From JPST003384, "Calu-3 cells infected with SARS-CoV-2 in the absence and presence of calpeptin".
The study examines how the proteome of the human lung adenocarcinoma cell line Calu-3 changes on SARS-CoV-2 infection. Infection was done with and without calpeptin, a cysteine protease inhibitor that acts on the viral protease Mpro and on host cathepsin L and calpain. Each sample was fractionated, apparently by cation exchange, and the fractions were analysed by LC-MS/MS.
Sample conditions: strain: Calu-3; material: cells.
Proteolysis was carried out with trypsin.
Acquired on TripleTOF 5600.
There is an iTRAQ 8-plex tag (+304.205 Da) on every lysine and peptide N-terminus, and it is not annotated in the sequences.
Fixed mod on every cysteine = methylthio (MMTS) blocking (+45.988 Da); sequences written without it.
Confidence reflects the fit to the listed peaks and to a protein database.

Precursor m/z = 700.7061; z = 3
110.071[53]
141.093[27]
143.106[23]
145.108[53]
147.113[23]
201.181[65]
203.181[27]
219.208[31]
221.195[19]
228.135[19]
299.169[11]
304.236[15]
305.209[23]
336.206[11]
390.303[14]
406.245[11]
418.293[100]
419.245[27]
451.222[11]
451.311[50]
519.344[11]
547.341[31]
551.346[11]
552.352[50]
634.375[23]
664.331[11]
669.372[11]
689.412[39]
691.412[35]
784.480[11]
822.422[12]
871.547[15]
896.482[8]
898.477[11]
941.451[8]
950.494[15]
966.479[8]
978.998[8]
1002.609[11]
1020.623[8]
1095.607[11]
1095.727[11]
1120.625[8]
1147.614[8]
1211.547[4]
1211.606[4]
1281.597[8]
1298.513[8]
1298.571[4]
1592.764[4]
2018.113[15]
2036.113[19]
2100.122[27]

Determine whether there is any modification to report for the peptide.
Yep: oxidation on M8.

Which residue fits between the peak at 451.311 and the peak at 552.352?
Delta = 101.041; match: threonine (T) (residue mass 101.048).

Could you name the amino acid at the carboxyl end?
Lysine, K.

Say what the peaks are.
y1	451.311
y2	552.352
y3	689.412
b1	418.293
b2	547.341
b3	634.375
b5	822.422
b6	950.494
b8	1211.547
b9	1298.571
y3-H2O²⁺	336.206
y4-H2O	784.480
y5-H2O	871.547
b9-NH3	1281.597
a1	390.303
a2	519.344
imm H	110.071
cleaved tag	305.209

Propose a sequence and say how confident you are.
LESGMQNM[Oxidation]SIHTK
How sure: fairly high

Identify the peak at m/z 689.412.
m/z: 689.412 | Ion: y3 | Description: the last 3 residues (HTK), charge 1+

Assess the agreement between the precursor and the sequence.
The deviation from the calculated m/z of 700.7061 is 0.0 ppm.

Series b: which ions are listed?
b1, b2, b3, b5, b6, b8 and b9.